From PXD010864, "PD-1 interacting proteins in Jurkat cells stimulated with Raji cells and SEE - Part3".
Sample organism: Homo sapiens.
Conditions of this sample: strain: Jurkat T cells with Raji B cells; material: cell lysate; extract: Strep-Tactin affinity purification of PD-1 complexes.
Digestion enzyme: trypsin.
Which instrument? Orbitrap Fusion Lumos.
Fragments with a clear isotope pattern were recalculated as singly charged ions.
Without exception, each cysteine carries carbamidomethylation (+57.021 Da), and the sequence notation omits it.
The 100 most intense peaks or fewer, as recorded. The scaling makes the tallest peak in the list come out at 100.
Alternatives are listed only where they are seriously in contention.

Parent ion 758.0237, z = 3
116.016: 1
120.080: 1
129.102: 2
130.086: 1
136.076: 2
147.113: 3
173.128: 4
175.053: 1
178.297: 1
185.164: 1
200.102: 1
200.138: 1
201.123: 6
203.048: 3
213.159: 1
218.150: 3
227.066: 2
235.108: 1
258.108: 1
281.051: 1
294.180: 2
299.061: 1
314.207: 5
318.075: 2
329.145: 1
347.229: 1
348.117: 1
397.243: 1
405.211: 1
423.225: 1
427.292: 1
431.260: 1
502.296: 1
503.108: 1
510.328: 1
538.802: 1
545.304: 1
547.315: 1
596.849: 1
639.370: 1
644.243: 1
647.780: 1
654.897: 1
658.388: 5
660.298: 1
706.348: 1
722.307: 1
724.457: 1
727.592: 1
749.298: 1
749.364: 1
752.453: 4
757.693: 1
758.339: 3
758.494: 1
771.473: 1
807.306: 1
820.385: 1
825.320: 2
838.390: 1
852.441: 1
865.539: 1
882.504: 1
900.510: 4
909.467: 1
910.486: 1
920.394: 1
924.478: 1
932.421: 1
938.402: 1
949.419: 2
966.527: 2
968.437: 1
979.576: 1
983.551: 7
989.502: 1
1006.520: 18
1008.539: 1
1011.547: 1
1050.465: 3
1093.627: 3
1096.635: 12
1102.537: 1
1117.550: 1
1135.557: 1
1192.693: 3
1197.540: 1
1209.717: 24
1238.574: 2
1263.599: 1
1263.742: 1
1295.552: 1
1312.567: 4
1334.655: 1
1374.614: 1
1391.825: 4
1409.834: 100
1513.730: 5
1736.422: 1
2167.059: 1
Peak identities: 147.113 y1, 347.229 y3, 852.441 y7, 909.467 y8, 1006.520 y9, 1135.557 y10, 1334.655 y12, 825.320 b8, 938.402 b9, 129.102 y1-H2O, 130.086 y1-NH3, 989.502 y9-NH3, 1117.550 y10-H2O, 644.243 b7-H2O, 807.306 b8-H2O, 920.394 b9-H2O, 136.076 imm(Y)
Candidates:
1) NGSCGVSYIAQEPGNYEVSIK, 90%
Intensity explained: 12%
Backbone bonds with an ion: 8 of 20
Protein match: Filamin-B (FLNB, O75369)
Residues: 2245-2265
Taxon: Homo sapiens
Residues the ladder does not order: N1-Y8, A10-Q11, N15-V18, S19-I20